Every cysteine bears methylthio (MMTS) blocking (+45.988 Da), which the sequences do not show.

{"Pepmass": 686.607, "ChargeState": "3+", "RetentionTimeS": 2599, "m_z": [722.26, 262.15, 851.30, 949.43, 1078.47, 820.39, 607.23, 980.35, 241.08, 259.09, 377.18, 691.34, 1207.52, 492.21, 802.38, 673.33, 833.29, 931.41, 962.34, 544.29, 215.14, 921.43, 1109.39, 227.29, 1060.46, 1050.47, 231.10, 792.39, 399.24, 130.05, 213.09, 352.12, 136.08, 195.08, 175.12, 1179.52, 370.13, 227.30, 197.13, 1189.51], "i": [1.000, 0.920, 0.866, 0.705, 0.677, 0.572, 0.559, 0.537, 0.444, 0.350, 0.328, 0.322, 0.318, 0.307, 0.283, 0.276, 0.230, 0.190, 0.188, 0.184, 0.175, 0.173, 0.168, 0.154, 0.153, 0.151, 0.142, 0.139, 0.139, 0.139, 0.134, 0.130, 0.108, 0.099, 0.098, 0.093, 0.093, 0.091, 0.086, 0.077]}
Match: EIRYEEEEEEDDDDSR 0.99
Monoisotopic mass: 2056.7981 Da
Explained intensity: 92%
Cleavages seen: 12 of 15
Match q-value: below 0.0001
Neutral mass: 2056.799 Da
Fragment matches:
136.08,Y immonium
175.12,y1
215.14,a2
231.10,int EE-CO
241.08,int EE-H2O
259.09,int EE
262.15,y2
377.18,y3
399.24,b3
492.21,y4
544.29,b4-H2O
607.23,y5
673.33,b5-H2O
691.34,b5
722.26,y6
792.39,a6
802.38,b6-H2O
820.39,b6
833.29,y7-H2O
851.30,y7
921.43,a7
931.41,b7-H2O
949.43,b7
962.34,y8-H2O
980.35,y8
1050.47,a8
1060.46,b8-H2O
1078.47,b8
1109.39,y9
1179.52,a9
1189.51,b9-H2O
1207.52,b9

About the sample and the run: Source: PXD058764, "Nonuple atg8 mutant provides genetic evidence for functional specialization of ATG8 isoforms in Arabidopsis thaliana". The specimen is from Arabidopsis thaliana. Recorded for this sample: strain: Col-0; material: seedlings, 7-day-old; extract: streptavidin pull-down of biotinylated proteins, on-bead trypsin digest. Cleaved with trypsin. For these measurements the instrument was Orbitrap Exploris 480 and fragmentation was done by HCD.